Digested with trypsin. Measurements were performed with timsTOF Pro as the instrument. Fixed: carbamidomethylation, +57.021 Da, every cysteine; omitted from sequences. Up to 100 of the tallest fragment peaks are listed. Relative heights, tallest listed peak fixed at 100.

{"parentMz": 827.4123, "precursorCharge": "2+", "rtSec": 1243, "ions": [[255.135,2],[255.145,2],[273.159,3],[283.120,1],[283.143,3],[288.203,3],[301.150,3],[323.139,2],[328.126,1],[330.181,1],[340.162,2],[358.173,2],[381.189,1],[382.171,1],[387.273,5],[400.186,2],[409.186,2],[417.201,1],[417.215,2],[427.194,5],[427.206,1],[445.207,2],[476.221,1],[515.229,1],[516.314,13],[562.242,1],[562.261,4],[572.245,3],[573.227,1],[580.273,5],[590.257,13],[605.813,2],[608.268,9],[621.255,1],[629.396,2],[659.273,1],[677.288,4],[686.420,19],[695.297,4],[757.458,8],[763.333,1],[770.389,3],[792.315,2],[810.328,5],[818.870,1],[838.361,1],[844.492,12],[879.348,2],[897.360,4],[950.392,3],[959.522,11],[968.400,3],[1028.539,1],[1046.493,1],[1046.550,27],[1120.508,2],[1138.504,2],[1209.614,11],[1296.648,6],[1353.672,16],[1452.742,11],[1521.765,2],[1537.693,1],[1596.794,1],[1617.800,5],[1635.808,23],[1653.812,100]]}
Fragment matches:
y2 288.20
y3 387.27
y4 516.31
y5 629.40
y6 686.42
y7 757.46
y8 844.49
y9 959.52
y10 1046.55
y11 1209.61
y12 1296.65
y13 1353.67
y14 1452.74
y15²⁺ 770.39
y16 1596.79
b4 301.15
b5 358.17
b6 445.21
b7 608.27
b8 695.30
b9 810.33
b10 897.36
b11 968.40
b13 1138.50
y10-H2O 1028.54
y15-H2O 1521.77
b4-H2O 283.14
b5-H2O 340.16
b6-H2O 427.19
b7-H2O 590.26
b8-H2O 677.29
b9-H2O 792.32
b10-H2O 879.35
b11-H2O 950.39
a4 273.16
a7 580.27
prec 1653.81
Putative peptide: GGSVGSYSDSAGIEVIR
Assignment confidence: 99%
Calculated mass: 1652.8006 Da
Precursor error: +5.7 ppm
Intensity explained: 82%
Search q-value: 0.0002
Neutral mass: 1652.810 Da
Order taken from the database: I16-R17